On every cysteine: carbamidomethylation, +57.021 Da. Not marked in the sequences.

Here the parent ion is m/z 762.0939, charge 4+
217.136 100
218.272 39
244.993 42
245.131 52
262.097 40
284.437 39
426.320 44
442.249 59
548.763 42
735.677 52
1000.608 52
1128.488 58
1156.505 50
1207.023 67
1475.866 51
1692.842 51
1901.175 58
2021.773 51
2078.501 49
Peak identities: 1156.51 = y20++; 1207.02 = y21++ +T; 245.13 = b2 +ML; 217.14 = a2
Best hit: MLSMGITGPEGHEMCRPEEVEAEATQR (0.60)
Neutral mass: 3044.346 Da

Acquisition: Material from Sparus aurata was analysed. Sample conditions: material: liver; trial: net handling; time: 45 days. Proteins were cut into peptides with trypsin. The instrument used was Q Exactive.